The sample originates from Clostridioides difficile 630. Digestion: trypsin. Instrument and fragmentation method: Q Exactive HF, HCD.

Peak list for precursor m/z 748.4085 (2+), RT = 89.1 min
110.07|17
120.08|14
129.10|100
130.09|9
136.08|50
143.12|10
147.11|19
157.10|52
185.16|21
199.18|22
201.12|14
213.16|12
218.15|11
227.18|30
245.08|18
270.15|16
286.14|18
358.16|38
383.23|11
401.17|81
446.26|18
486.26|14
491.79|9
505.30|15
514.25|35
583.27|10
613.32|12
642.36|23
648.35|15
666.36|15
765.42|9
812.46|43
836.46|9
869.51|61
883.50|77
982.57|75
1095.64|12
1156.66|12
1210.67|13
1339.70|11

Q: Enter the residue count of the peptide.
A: It contains 14 residues.

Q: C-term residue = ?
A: It is lysine (K).

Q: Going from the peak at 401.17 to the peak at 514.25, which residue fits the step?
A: Difference 113.08, in line with leucine or isoleucine (L/I) (residue mass 113.08).

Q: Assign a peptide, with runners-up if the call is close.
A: [+43.0058]-IEDIVAGIHTSVAK, probability 0.90

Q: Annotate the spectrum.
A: 110.07 -> immonium H, 129.10 -> a1, 130.09 -> y1-17, 147.11 -> y1, 157.10 -> b1, 185.16 -> internal-IV-28, 201.12 -> y2-17, 213.16 -> internal-IV, 218.15 -> y2, 245.08 -> internal-ED, 286.14 -> b2, 358.16 -> internal-EDI, 401.17 -> b3, 491.79 -> y10^2+, 505.30 -> y5, 514.25 -> b4, 613.32 -> b5, 642.36 -> y6, 666.36 -> b13-18^2+, 812.46 -> y8, 883.50 -> y9, 982.57 -> y10, 1095.64 -> y11, 1210.67 -> y12

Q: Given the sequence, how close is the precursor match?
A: -1.2 ppm, based on a calculated m/z of 748.4094.

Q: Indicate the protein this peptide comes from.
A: 2-hydroxyisocaproyl-CoA dehydratase activator (hadI, Q5U925), residues 182 to 195.

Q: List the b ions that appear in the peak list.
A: b1, b2, b3, b4 and b5.